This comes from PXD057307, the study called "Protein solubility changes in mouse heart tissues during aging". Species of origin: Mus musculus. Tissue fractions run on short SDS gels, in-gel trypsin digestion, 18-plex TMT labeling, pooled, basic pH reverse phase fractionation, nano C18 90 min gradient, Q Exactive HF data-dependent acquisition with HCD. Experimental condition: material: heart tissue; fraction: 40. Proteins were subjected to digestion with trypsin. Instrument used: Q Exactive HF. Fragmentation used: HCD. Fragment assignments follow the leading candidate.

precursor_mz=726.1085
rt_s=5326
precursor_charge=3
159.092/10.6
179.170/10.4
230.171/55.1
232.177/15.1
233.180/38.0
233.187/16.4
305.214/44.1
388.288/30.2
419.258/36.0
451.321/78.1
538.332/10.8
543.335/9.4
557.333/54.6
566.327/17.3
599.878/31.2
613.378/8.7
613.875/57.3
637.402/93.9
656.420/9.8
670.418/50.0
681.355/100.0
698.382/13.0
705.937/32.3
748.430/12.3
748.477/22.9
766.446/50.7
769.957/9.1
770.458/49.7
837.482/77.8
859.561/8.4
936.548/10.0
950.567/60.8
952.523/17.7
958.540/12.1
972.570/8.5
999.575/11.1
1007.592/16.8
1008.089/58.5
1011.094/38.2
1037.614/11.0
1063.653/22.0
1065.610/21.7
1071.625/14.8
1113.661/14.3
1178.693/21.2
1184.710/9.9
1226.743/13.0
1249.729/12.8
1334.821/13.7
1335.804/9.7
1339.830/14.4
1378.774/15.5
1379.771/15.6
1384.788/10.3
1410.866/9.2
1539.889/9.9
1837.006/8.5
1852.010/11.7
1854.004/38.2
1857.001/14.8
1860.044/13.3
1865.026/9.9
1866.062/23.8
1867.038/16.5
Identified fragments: 451.321: y1, 637.402: y2, 766.446: y3, 837.482: y4, 950.567: y5, 1063.653: y6, 748.477: y7++, 419.258: b1, 566.327: b2, 681.355: b3, 1113.661: b4, 557.333: b4++, 1226.743: b5, 613.875: b5++, 1339.830: b6, 670.418: b6++, 1410.866: b7, 705.937: b7++, 770.458: b8++, 748.430: y3-H2O, 538.332: a2, 159.092: W immonium, 305.214: whole tag
First choice: [+304.2071]-NFDK[+304.2071]ILAEWK[+304.2071]
P(correct): 99%
Modifications: a TMTpro tag on the N-terminus, a TMTpro tag on K4 and a TMTpro tag on K10
Theoretical neutral mass: 2175.2874 Da
Measured neutral mass: 2175.304 Da